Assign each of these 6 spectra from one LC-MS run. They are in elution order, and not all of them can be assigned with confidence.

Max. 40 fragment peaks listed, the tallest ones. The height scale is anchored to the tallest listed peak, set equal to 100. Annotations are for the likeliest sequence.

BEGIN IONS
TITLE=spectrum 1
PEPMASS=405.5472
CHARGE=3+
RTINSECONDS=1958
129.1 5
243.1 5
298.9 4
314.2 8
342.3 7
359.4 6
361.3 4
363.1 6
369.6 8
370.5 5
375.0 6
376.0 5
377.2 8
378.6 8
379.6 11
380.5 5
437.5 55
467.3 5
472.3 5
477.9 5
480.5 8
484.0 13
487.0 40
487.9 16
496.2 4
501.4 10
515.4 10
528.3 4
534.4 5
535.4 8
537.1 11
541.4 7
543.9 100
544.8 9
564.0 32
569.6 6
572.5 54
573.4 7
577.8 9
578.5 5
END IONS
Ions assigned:
| m/z | ion |
|---|---|
| 467.3 | y(3)+ +YER |
| 437.5 | y(6)++ +VH[Carbamidomethyl]L |
| 487.0 | y(7)++ +V |
| 543.9 | y(8)++ +N |
| 572.5 | y(9)++ +G |
| 129.1 | b(2)+ +AG |
| 243.1 | b(3)+ +N |
| 342.3 | b(4)+ +V |
| 378.6 | y(5)-H2O++ |
| 314.2 | a(4)+ |
Best match: AGNVVH[Carbamidomethyl]LYER (0.35); else AGNVVHLYE[Carbamidomethyl]R (0.25)

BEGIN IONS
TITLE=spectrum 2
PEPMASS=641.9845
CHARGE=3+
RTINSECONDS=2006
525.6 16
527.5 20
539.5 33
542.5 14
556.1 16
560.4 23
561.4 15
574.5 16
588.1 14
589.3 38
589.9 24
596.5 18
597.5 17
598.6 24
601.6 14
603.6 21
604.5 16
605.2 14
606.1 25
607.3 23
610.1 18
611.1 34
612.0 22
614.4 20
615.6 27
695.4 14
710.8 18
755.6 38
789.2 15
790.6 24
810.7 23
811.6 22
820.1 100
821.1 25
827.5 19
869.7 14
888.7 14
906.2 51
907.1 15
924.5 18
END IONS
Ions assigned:
| m/z | ion |
|---|---|
| 695.4 | y(6)+ |
| 924.5 | y(8)+ +ND |
| 755.6 | y(13)++ |
| 820.1 | y(14)++ +E |
| 906.2 | y(15)++ +D[Carbamidomethyl] |
Best match: LD[Carbamidomethyl]ETNRTLNDFDASKK (0.35)

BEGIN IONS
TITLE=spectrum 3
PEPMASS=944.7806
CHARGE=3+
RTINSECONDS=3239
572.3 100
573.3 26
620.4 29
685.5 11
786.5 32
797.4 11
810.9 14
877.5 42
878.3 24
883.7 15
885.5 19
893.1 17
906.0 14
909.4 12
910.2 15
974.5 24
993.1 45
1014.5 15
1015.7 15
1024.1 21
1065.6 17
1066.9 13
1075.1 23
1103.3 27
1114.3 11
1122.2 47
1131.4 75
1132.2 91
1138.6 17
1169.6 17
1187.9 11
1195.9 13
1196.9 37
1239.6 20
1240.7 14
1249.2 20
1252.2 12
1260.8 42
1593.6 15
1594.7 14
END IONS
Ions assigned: none made
Best match: no confident match

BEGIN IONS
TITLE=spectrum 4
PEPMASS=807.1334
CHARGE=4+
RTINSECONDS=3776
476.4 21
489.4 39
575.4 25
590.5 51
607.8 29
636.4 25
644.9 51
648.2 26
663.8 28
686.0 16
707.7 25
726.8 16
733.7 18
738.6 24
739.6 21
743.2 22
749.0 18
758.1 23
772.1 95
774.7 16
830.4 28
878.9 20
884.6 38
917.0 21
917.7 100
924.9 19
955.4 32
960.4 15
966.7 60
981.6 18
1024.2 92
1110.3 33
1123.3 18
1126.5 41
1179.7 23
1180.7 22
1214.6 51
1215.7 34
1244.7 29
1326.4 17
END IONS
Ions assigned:
| m/z | ion |
|---|---|
| 476.4 | y(4)+ |
| 575.4 | y(5)+ +V |
| 738.6 | y(6)+ +Y |
| 981.6 | y(8)+ +NE |
| 1179.7 | y(10)+ +PT |
| 590.5 | y(10)++ |
| 636.4 | b(5)+ |
| 663.8 | b(12)++ |
| 707.7 | b(13)++ +S |
| 758.1 | b(14)++ +T |
| 917.0 | b(17)++ +FGN |
| 966.7 | b(18)++ +V |
| 644.9 | b(18)+++ |
| 1024.2 | b(19)++ +D |
| 1123.3 | b(21)++ +PT |
| 1244.7 | b(23)++ +NE |
| 830.4 | b(23)+++ |
| 1326.4 | b(24)++ +Y |
| 884.6 | b(24)+++ |
| 749.0 | b(14)-H2O++ or b(21)+++ |
Best match: TDKH[Carbamidomethyl]PASNFGDVSTFGNVDPTNEYVISTR (0.10); else [Carbamidomethyl]-TDKHPASNFGDVSTFGNVDPTNEYVISTR (0.10); else TD[Carbamidomethyl]KHPASNFGDVSTFGNVDPTNEYVISTR (0.05); else TDKHPASNFGD[Carbamidomethyl]VSTFGNVDPTNEYVISTR (0.05)

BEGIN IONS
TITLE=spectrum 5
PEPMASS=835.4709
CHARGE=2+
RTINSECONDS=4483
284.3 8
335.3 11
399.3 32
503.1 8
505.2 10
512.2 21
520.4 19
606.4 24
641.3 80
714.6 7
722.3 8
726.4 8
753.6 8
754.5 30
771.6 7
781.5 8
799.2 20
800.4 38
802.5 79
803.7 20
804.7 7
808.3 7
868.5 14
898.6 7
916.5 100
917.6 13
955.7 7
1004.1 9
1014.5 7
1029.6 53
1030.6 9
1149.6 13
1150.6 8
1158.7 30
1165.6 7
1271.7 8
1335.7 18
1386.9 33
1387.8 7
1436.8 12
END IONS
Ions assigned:
| m/z | ion |
|---|---|
| 335.3 | y(3)+ +TSK |
| 505.2 | y(5)+ +GL |
| 606.4 | y(6)+ +T |
| 802.5 | y(8)+ +PV |
| 916.5 | y(9)+ +N |
| 1029.6 | y(10)+ +I |
| 1158.7 | y(11)+ +E |
| 1271.7 | y(12)+ +L |
| 1386.9 | y(13)+ +D |
| 284.3 | b(2)+ +[Carbamidomethyl]-II |
| 399.3 | b(3)+ +D |
| 512.2 | b(4)+ +L |
| 641.3 | b(5)+ +E |
| 754.5 | b(6)+ +I |
| 868.5 | b(7)+ +N |
| 1165.6 | b(10)+ +PVT |
| 1335.7 | b(12)+ +GL |
| 1436.8 | b(13)+ +T |
| 898.6 | y(9)-H2O+ |
| 726.4 | a(6)+ |
| 803.7 | y(8)+ M+1 |
| 917.6 | y(9)+ M+1 |
| 1030.6 | y(10)+ M+1 |
| 1387.8 | y(13)+ M+1 |
Best match: [Carbamidomethyl]-IIDLEINPVTGLTSK (0.70)

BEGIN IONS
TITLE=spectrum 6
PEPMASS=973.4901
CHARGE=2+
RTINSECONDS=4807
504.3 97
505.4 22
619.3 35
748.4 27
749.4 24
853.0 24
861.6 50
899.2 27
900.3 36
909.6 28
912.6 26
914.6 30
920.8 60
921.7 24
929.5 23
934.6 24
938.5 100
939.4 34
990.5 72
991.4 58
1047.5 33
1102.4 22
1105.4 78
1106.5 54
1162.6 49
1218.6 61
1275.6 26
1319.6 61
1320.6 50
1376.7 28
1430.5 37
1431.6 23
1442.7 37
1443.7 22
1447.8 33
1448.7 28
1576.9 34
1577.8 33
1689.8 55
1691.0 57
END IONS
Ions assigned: none made
Best match: not identified

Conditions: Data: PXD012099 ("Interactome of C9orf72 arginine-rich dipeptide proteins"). Sample organism: Drosophila melanogaster. The study identifies in vivo interaction partners of the toxic C9orf72 arginine-rich dipeptide repeat proteins (polyGR, polyPR) in adult Drosophila neurons. Tagged dipeptide proteins were expressed in adult neurons and purified by tandem affinity purification for LC-MS/MS, with polyGA as negative control and three independent replicates. Sample details: material: brain (adult neurons); genotype: elavGS-driven polyPR (90-100 repeats) with GSTAP tag; treatment: bait: polyPR; extract: tandem affinity purification (GSTAP). The sample was digested using trypsin. The mass spectrometer used was LTQ Orbitrap Velos, with CID as the fragmentation method. The fragment scans are low resolution (about ±0.5 m/z).